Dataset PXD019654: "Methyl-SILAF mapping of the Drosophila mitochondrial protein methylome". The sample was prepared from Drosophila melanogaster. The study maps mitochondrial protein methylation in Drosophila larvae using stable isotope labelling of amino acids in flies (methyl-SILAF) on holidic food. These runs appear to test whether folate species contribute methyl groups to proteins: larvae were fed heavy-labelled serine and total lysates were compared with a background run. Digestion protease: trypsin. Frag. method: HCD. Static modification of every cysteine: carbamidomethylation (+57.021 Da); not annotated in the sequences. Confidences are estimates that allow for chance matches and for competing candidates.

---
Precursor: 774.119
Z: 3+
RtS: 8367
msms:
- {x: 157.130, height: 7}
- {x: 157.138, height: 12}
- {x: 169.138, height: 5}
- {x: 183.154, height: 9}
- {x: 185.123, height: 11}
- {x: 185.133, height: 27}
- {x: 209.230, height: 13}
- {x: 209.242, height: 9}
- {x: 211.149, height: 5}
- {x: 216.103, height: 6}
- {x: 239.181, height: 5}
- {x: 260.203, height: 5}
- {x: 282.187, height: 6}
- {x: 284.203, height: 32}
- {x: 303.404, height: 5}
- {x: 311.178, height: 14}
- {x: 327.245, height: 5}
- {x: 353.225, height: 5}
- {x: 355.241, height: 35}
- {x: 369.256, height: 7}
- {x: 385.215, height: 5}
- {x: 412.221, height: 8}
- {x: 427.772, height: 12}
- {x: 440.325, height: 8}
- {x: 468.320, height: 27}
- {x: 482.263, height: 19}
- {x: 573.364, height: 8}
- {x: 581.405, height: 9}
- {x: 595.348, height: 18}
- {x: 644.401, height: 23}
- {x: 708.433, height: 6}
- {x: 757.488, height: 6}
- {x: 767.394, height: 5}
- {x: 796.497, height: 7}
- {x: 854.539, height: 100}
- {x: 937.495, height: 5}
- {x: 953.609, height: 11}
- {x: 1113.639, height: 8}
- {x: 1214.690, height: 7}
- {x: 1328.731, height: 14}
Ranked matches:
#1 ALVAIITNPVNTCVPIAAEILK, near certain
Elemental formula: C105H182N26O30S; Theoretical neutral mass: 2319.3236 Da; Matched intensity: 54%; From protein: Malate dehydrogenase, mitochondrial (Mdh2, Q9VEB1); Organism: Drosophila melanogaster; Measured neutral mass: 2319.335 Da; Residues the ladder does not order: A1-I5, T7-N8, P9-V10, A18-K22
What each peak is:
573.36 y5
644.40 y6 +A
757.49 y7 +I
854.54 y8 +P
427.77 y8 2+
953.61 y9 +V
1113.64 y10 +C
1214.69 y11 +T
1328.73 y12 +N
468.32 b5
581.41 b6 +I
796.50 b8 +TN
440.33 a5
412.22 internal-TNPV
482.26 internal-PIAAE
595.35 internal-PIAAEI